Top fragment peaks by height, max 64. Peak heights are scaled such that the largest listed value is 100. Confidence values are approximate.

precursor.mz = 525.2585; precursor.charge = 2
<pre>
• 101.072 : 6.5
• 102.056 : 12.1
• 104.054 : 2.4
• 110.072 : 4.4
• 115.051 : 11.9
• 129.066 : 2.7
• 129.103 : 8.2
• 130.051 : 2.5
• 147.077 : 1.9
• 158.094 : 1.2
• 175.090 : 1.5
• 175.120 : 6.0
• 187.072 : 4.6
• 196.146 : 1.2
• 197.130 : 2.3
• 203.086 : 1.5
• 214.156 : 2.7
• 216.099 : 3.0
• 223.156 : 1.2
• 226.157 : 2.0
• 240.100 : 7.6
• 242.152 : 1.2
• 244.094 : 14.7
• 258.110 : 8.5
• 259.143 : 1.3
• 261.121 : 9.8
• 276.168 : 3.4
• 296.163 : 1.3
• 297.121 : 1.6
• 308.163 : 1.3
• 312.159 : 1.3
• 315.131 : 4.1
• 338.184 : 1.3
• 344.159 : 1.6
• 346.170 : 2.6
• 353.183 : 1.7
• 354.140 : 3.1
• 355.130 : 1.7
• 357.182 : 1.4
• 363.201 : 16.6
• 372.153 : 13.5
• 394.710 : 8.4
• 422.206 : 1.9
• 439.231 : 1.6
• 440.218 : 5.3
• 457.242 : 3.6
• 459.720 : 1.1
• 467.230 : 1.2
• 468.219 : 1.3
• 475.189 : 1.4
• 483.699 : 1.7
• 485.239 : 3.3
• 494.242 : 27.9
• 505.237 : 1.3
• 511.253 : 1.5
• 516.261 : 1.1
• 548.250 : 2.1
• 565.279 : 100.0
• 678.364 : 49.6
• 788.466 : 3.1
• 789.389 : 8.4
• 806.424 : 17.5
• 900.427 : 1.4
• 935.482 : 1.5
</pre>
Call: GGEQIAMSTR
Estimated confidence: 99%
Formula: C41H72N14O16S; Mass error: +5.0 ppm; Matched intensity: 84%; Cleavages seen: 8 of 9; Source protein: Arginine--tRNA ligase (argS, A0A4P6HNX3)
Assigned peaks: y(1) at 175.12 | y(2) at 276.17 | y(3) at 363.20 | y(4) at 494.24 | y(5) at 565.28 | y(6) at 678.36 | y(7) at 806.42 | b(2) at 115.05 | b(3) at 244.09 | b(4) at 372.15 | b(5) at 485.24 | y(1)-NH3 at 158.09 | y(2)-NH3 at 259.14 | y(3)-NH3 at 346.17 | y(5)-NH3 at 548.25 | y(7)-NH3 at 789.39 | y(7)-H2O^2 at 394.71 | y(8)-NH3^2 at 459.72 | b(4)-H2O at 354.14 | b(4)-NH3 at 355.13 | b(5)-H2O at 467.23 | a(3) at 216.10 | a(4) at 344.16 | a(5) at 457.24 | int(AM-CO) at 175.09 | int(GE) at 187.07 | int(AM) at 203.09 | int(QI-CO) at 214.16 | int(EQ-H2O) at 240.10 | int(QI) at 242.15 | int(EQ) at 258.11 | int(GEQ-H2O) at 297.12 | int(GEQ) at 315.13 | Q immonium at 101.07 | E immonium at 102.06 | M immonium at 104.05

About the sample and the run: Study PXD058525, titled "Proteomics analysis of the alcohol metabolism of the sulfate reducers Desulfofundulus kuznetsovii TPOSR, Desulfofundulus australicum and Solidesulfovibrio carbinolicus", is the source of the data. Proteolysis was carried out with trypsin. Spectra were acquired by HCD fragmentation; the instrument was Orbitrap Exploris 480.